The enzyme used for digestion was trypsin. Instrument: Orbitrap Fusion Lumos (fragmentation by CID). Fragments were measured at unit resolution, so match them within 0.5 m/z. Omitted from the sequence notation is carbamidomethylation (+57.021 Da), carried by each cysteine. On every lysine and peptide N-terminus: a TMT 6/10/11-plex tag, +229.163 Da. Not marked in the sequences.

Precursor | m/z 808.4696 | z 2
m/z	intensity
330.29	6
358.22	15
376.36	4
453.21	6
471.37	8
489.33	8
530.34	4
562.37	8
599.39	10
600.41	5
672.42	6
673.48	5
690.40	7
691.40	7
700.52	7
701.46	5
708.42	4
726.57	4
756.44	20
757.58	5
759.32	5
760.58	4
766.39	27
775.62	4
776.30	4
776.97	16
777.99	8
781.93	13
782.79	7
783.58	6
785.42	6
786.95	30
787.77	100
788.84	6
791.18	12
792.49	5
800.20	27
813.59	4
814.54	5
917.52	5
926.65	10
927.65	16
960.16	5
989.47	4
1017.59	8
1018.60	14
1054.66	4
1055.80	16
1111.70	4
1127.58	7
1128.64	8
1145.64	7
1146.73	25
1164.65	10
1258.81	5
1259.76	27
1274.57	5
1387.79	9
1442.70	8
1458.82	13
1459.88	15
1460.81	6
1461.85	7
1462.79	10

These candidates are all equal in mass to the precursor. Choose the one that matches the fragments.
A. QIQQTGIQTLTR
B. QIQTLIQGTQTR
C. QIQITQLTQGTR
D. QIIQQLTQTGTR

Chosen: B (QIQTLIQGTQTR).

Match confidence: very strong, 99%
Assigned peaks:
330.29,a1
358.22,b1
453.21,b2-H2O
471.37,b2
562.37,y5
599.39,b3
600.41,b3+i
690.40,y6
700.52,b4
813.59,b5
926.65,b6
1017.59,y9
1054.66,b7
1111.70,b8
1127.58,y10-H2O
1128.64,y10-NH3
1145.64,y10
1258.81,y11